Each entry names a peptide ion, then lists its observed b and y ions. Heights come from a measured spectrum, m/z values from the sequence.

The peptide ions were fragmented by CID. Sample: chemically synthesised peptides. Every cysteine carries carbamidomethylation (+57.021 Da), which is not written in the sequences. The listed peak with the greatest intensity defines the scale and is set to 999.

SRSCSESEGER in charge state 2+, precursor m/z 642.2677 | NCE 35
244.140 85 b2
304.162 42 y2
331.172 21 b3
361.183 723 y3
490.226 42 y4
491.203 106 b4
520.701 21 y9(2+)
555.212 64 b10(2+)
577.258 978 y5
578.235 361 b5
598.752 255 y10(2+)
706.300 191 y6
707.278 701 b6
793.332 383 y7
794.310 191 b7
923.352 999 b8
953.363 213 y8
980.374 191 b9
1040.395 723 y9
1109.416 595 b10

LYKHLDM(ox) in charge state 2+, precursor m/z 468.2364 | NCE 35
166.053 160 y1
277.155 150 b2
281.080 180 y2
330.163 40 y5(2+)
385.713 150 b6(2+)
394.164 100 y3
405.250 70 b3
411.694 280 y6(2+)
531.223 200 y4
542.309 40 b4
655.393 220 b5
659.318 999 y5
770.420 290 b6
822.381 200 y6

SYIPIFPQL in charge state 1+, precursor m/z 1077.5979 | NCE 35
357.213 220 y3
504.282 170 y4
574.324 20 b5
714.419 999 y6
721.392 529 b6
818.445 30 b7
827.503 110 y7
946.503 90 b8

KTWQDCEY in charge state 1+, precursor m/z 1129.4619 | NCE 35
416.229 40 b3
471.154 60 y3
544.288 70 b4
586.181 60 y4
659.315 749 b5
714.240 160 y5
819.345 210 b6
900.319 400 y6
948.388 999 b7
1001.367 150 y7

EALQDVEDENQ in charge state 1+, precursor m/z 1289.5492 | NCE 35
442.230 43 b4
505.189 54 y4
557.257 76 b5
634.231 228 y5
656.325 348 b6
733.300 217 y6
785.368 413 b7
848.327 228 y7
900.395 554 b8
976.385 271 y8
1029.437 945 b9
1089.469 402 y9
1143.480 999 b10
1160.507 33 y10

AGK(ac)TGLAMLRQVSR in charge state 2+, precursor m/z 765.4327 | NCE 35
262.151 150 y2
299.171 500 b3
321.184 30 b7(2+)
361.219 170 y3
386.705 70 b8(2+)
400.219 270 b4
443.247 50 b9(2+)
445.255 50 y7(2+)
457.241 170 b5
480.774 210 y8(2+)
489.278 569 y4
521.297 260 b10(2+)
537.316 100 y9(2+)
565.827 789 y10(2+)
570.325 210 b6
585.327 350 b11(2+)
616.351 699 y11(2+)
634.861 160 b12(2+)
641.362 270 b7
645.379 190 y5
678.377 90 b13(2+)
701.403 759 y12(2+)
729.914 460 y13(2+)
758.463 190 y6
772.402 70 b8
885.486 120 b9
889.504 110 y7
960.541 170 y8
1041.587 799 b10
1073.625 90 y9
1130.646 180 y10
1169.646 310 b11
1231.694 80 y11
1268.714 460 b12
1355.746 999 b13
1401.799 60 y12

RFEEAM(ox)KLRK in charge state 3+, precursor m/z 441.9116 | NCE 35
381.736 999 y6(2+)
416.298 555 y3
433.219 333 b3
544.393 333 y4
562.262 999 b4
589.311 333 b9(2+)
633.299 444 b5

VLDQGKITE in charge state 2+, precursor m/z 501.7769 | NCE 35
148.060 70 y1
213.160 310 b2
249.108 210 y2
328.187 140 b3
338.187 20 y6(2+)
362.192 30 y3
377.727 10 b7(2+)
395.701 100 y7(2+)
428.250 110 b8(2+)
452.243 100 y8(2+)
456.245 110 b4
490.287 50 y4
513.267 20 b5
547.309 240 y5
641.362 70 b6
675.367 190 y6
754.446 330 b7
790.394 999 y7
855.493 340 b8
903.478 50 y8

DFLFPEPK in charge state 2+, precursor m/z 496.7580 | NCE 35
235.634 480 y4(2+)
244.166 80 y2
263.103 609 b2
365.710 40 y6(2+)
373.208 20 y3
376.187 609 b3
439.245 20 y7(2+)
470.261 709 y4
523.255 420 b4
617.329 999 y5
620.308 10 b5
730.413 989 y6
749.350 80 b6